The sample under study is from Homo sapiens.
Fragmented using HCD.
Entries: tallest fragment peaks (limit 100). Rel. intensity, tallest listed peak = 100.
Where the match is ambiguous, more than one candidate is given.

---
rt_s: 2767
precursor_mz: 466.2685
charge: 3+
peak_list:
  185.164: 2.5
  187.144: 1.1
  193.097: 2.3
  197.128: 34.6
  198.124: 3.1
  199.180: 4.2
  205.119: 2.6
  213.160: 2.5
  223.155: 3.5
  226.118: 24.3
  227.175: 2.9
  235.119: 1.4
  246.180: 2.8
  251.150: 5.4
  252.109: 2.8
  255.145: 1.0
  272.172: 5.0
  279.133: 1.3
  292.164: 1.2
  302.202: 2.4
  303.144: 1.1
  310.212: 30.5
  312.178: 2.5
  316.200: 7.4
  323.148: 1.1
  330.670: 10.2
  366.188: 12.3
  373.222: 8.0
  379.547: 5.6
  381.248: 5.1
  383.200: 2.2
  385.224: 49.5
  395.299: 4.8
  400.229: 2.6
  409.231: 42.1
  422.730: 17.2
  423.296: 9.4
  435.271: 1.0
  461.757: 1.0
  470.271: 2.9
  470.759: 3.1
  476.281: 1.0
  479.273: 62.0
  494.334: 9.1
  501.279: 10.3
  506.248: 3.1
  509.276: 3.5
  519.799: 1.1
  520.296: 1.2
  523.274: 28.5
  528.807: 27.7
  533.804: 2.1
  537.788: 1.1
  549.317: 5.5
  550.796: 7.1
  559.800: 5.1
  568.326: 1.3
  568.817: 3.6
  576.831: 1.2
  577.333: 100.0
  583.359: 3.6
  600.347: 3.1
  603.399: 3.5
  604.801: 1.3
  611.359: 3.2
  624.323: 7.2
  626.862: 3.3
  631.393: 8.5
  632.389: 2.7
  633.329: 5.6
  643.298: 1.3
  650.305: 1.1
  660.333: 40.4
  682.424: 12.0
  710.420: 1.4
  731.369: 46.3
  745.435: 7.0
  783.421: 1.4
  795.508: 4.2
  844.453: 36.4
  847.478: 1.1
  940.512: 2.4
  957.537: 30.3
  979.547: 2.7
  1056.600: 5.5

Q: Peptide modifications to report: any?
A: Nope.

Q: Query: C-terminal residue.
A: Arginine (R)

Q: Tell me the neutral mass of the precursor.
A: Using (m/z − 1.00728) × 3, the mass is 1395.784 Da.

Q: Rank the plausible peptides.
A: GSVPVLLAHNPHR 0.99

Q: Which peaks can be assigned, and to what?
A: 185.164 VL-CO internal; 197.128 VP internal; 199.180 LL-CO internal; 205.119 y3++; 213.160 VL internal; 226.118 b3-H2O; 227.175 LL internal; 235.119 PH internal; 252.109 HN internal; 310.212 PVL internal; 312.178 y2; 323.148 AHN internal; 330.670 y5++; 366.188 y6++; 385.224 y10+++; 409.231 y3; 422.730 y7++; 423.296 PVLL internal; 435.271 LLAH internal; 470.759 y8-NH3++; 479.273 y8++; 494.334 PVLLA internal; 506.248 y4-NH3; 520.296 y9-NH3++; 523.274 y4; 528.807 y9++; 568.817 y10-NH3++; 577.333 y10++; 626.862 y11++; 631.393 PVLLAH internal; 660.333 y5; 731.369 y6; 844.453 y7; 940.512 y8-NH3; 957.537 y8; 1056.600 y9